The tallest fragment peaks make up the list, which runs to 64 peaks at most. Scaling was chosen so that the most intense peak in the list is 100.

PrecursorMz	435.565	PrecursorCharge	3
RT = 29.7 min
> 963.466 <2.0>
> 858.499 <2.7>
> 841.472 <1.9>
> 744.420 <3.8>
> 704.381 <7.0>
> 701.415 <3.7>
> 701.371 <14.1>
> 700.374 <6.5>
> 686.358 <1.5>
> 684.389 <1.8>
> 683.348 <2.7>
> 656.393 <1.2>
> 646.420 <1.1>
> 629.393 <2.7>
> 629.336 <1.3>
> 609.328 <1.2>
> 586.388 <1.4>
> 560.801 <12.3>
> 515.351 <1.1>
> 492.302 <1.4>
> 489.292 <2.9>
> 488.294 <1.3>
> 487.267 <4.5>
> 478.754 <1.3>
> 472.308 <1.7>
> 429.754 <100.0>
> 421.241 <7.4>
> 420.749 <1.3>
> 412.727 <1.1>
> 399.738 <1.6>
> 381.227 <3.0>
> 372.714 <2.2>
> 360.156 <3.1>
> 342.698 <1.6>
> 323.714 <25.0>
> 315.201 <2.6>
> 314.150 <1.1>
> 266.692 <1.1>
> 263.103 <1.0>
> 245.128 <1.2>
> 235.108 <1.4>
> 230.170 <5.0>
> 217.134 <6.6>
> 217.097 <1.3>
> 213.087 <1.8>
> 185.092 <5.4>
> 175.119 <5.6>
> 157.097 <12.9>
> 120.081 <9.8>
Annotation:
m/z 175.119: y1 +R
m/z 266.692: y2++ +K(tmt)
m/z 646.420: y3 +N
m/z 323.714: y3++
m/z 381.227: y4++ +D
m/z 858.499: y5 +P
m/z 429.754: y5++
m/z 487.267: y6++ +D
m/z 560.801: y7++ +F
m/z 609.328: y8++ +P
m/z 185.092: b2 +SP
m/z 515.351: y2-NH3
m/z 629.393: y3-NH3
m/z 315.201: y3-NH3++
m/z 744.420: y4-NH3
m/z 372.714: y4-NH3++
m/z 841.472: y5-NH3
m/z 420.749: y5-H2O++
m/z 421.241: y5-NH3++
m/z 478.754: y6-NH3++
m/z 314.150: b3-H2O
m/z 157.097: a2
m/z 213.087: DP internal
m/z 217.134: PF-CO internal
m/z 235.108: FD-CO internal
m/z 245.128: PF internal
m/z 263.103: FD internal
m/z 360.156: PFD internal
m/z 472.308: NK(tmt) internal
m/z 684.389: PDNK(tmt) internal
m/z 120.081: Imm-F
m/z 230.170: tag ion
Candidate: SPFDPDNK(tmt)R (confident)
Formula: C54[13C]4H90N15[15N]O18
Backbone bonds with an ion: 8 of 8
Organism: Mus musculus
Measured neutral mass: 1303.673 Da
Order not fixed by the main ion series: none

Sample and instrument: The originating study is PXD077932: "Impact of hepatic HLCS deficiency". The material is from Mus musculus. The sample: run type: fraction series; material: liver; genotype: Hlcs floxed; time: 24 h fasted; tmt mix: eGFP-injected control and iCre-injected Hlcs liver knockout; fraction: 23. Cleaved with trypsin. MS instrument: Orbitrap Fusion Lumos | fragmentation: HCD.